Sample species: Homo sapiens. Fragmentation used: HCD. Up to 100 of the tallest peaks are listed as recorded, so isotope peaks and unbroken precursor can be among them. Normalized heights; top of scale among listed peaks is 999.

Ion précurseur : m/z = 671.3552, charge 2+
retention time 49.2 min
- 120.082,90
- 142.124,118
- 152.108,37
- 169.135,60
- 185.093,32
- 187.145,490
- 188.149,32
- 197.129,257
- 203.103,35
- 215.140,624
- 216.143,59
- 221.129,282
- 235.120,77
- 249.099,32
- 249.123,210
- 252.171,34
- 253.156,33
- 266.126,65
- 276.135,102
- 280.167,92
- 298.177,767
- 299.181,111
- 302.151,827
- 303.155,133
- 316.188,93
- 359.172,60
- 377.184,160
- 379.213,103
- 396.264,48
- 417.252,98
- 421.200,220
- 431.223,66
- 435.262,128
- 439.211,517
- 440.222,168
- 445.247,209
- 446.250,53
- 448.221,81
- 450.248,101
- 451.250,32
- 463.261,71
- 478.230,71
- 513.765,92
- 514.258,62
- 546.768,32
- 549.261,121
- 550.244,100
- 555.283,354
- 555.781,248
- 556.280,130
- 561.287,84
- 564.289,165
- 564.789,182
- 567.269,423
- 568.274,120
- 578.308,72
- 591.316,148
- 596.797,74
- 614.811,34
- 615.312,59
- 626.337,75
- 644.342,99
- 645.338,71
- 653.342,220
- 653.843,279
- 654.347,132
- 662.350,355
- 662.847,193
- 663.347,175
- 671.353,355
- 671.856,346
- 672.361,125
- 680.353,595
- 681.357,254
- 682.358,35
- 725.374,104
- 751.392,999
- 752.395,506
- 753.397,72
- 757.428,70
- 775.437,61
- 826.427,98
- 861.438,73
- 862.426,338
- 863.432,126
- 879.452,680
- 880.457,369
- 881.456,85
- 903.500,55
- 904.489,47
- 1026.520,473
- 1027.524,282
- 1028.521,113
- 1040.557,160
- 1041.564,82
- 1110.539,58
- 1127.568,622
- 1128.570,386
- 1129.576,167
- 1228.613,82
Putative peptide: LTTFQALQHPW
Certainty: 0.99
Modifications: none
Elemental formula: C64H92N16O16
Protein match: Calcium/calmodulin-dependent protein kinase type IV (CAMK4, Q16566)
Protein positions: 289-299
Taxon: Homo sapiens
Residues whose order the peaks leave open: P10-W11
Fragment ions: 120.082 -> immonium F | 185.093 -> TT-18 internal | 187.145 -> a2 | 188.149 -> a2 iso1 | 197.129 -> b2-18 | 203.103 -> TT internal | 215.140 -> b2 | 216.143 -> b2 iso1 | 221.129 -> TF-28 internal | 235.120 -> HP internal | 249.123 -> TF internal | 266.126 -> QH internal | 276.135 -> FQ internal | 298.177 -> b3-18 | 299.181 -> b3-18 iso1 | 302.151 -> y2 | 303.155 -> y2 iso1 | 316.188 -> b3 | 359.172 -> TFQ-18 internal | 377.184 -> TFQ internal | 379.213 -> LQH internal | 421.200 -> y3-18 | 435.262 -> a4 | 439.211 -> y3 | 445.247 -> b4-18 | 446.250 -> b4-18 iso1 | 448.221 -> TFQA internal | 450.248 -> ALQH internal | 451.250 -> ALQH internal iso1 | 463.261 -> b4 | 478.230 -> TTFQ internal | 513.765 -> y8(2+) | 549.261 -> y4-18 | 550.244 -> y4-17 | 555.283 -> y9-18(2+) | 555.781 -> y9-18(2+) iso1 | 556.280 -> y9-18(2+) iso2 | 564.289 -> y9(2+) | 564.789 -> y9(2+) iso1 | 567.269 -> y4 | 568.274 -> y4 iso1 | 591.316 -> b5 | 614.811 -> y10(2+) | 644.342 -> b6-18 | 662.350 -> b6 | 663.347 -> b6 iso1 | 671.353 -> precursor(2+) | 671.856 -> precursor(2+) iso1 | 672.361 -> precursor(2+) iso2 | 680.353 -> y5 | 681.357 -> y5 iso1 | 682.358 -> y5 iso2 | 751.392 -> y6 | 752.395 -> y6 iso1 | 753.397 -> y6 iso2 | 757.428 -> b7-18 | 775.437 -> b7 | 862.426 -> y7-17 | 863.432 -> y7-17 iso1 | 879.452 -> y7 | 880.457 -> y7 iso1 | 881.456 -> y7 iso2 | 903.500 -> b8 | 1026.520 -> y8 | 1027.524 -> y8 iso1 | 1028.521 -> y8 iso2 | 1040.557 -> b9 | 1041.564 -> b9 iso1 | 1110.539 -> y9-17 | 1127.568 -> y9 | 1128.570 -> y9 iso1 | 1129.576 -> y9 iso2 | 1228.613 -> y10